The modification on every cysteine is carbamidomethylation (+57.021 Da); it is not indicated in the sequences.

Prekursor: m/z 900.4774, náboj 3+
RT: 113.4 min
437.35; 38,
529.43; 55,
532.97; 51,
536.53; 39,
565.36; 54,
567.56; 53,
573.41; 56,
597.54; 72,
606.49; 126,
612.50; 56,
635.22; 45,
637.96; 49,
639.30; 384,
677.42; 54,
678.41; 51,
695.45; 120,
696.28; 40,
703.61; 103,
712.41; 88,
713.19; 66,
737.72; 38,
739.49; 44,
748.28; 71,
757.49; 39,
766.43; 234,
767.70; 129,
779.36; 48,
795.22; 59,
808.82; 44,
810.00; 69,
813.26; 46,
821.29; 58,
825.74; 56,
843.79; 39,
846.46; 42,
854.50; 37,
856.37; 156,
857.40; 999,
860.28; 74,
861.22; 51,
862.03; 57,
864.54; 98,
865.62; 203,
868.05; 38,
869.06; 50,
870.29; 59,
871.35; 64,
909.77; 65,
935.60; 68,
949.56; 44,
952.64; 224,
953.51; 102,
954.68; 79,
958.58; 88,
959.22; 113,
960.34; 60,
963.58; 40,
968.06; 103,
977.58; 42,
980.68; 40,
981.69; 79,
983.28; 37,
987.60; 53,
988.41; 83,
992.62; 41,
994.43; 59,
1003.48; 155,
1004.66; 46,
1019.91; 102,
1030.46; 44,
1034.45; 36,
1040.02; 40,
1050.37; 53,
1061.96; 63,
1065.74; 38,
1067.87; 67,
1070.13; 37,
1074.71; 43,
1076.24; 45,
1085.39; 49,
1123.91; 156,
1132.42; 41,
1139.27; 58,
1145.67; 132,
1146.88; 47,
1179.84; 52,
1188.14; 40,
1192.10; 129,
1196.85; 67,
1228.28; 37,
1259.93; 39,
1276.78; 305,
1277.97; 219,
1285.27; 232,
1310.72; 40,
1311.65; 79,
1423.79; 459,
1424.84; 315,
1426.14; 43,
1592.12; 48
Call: DAMENTLLVSHVLPNISVAQIHNAL
Confidence: confident, 99%
Competing matches: none close
Modified residues: none
Protein match: NURS complex subunit pir2 (pir2, O94326)
Organism: Schizosaccharomyces pombe
Residues whose order the peaks leave open: D1-N5, L7-V9, Q20-I21, H22-L25
Fragment assignments: b11++ at 606.49; y12++ at 639.30; y6-H2O at 677.42; y6 at 695.45; y6 13C at 696.28; b13-H2O++ at 703.61; b13++ at 712.41; y7 at 766.43; y16++ at 857.40; y8 at 865.62; y9-NH3 at 935.60; y9 at 952.64; y9 13C at 953.51; b18-H2O++ at 958.58; b9 at 987.60; b19++ at 1003.48; y19++ at 1019.91; y10 at 1065.74; y20++ at 1070.13; b10 at 1074.71; b21++ at 1123.91; y11 at 1179.84; b22++ or y22++ at 1192.10; y12 at 1276.78; y12 13C at 1277.97; b12 at 1310.72; b13 at 1423.79; b13 13C at 1424.84

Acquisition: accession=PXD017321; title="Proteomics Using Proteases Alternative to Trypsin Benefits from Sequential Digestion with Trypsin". The sample was prepared from Schizosaccharomyces pombe OY26. Recorded for this sample: strain: oy26; material: whole cell lysate; extract: in-gel digest with AspN. Digestion of the proteins employed Asp-N. Fragment spectra were generated by CID and measured on LTQ Orbitrap Elite. Fragment m/z values are accurate only to about 0.5.